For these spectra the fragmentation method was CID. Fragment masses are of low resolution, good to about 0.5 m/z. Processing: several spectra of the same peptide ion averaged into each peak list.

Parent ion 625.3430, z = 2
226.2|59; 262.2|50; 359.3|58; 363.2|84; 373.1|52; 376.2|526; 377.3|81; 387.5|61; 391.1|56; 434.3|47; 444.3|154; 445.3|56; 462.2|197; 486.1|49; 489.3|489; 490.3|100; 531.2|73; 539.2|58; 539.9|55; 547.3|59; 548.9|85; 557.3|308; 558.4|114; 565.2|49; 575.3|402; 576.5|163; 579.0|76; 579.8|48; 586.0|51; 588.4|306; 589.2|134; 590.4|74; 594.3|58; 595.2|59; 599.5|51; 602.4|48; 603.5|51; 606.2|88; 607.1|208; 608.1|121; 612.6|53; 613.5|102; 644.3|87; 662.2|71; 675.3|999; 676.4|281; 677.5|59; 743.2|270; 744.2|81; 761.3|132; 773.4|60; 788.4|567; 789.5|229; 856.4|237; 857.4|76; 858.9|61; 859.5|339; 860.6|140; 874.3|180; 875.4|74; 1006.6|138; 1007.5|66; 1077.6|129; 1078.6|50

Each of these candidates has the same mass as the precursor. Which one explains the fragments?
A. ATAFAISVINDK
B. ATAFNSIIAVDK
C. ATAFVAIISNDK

ATAFAISVINDK, option A. The b and y ion matches total 16 for A, 7 for B and 10 for C.

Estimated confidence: firm
Fragment matches: 262.2 y2, 376.2 y3, 489.3 y4, 588.4 y5, 675.3 y6, 788.4 y7, 859.5 y8, 1006.6 y9, 1077.6 y10, 391.1 b4, 462.2 b5, 575.3 b6, 662.2 b7, 761.3 b8, 226.2 b3-H2O, 373.1 b4-H2O, 444.3 b5-H2O, 557.3 b6-H2O, 644.3 b7-H2O, 856.4 b9-H2O, 363.2 a4, 434.3 a5, 547.3 a6, 377.3 y3 13C, 445.3 b5-H2O 13C, 490.3 y4 13C, 558.4 b6-H2O 13C, 676.4 y6 13C, 789.5 y7 13C, 857.4 b9-H2O 13C, 860.6 y8 13C, 1007.5 y9 13C, 1078.6 y10 13C